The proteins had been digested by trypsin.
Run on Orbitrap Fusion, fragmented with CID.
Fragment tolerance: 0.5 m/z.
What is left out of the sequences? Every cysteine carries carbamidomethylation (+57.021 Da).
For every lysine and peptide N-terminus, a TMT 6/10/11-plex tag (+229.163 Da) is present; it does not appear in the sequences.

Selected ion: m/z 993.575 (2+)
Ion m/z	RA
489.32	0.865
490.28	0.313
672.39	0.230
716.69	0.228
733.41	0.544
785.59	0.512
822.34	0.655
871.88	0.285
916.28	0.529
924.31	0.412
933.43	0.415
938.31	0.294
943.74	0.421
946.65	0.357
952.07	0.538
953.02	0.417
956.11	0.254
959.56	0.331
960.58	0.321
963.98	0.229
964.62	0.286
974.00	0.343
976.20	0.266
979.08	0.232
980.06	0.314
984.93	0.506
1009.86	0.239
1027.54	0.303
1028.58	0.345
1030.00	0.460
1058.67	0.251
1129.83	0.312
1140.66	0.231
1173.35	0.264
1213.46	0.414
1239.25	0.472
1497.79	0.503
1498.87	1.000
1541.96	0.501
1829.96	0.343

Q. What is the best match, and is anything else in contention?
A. ESPELLELIEDLK (prob. 99%)

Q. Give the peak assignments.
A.
y2	489.32
y2+i	490.28
b4	672.39
y4	733.41
b5	785.59
y6	959.56
prec-H2O²⁺	984.93
b7	1027.54
b8	1140.66
b11	1497.79

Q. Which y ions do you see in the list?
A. y2, y4 and y6.

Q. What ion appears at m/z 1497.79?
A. At m/z 1497.79: b11, corresponding to the first 11 residues (ESPELLELIED), charge 1+.

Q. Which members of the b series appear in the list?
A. b4, b5, b7, b8 and b11.

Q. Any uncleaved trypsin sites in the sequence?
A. The peptide contains none.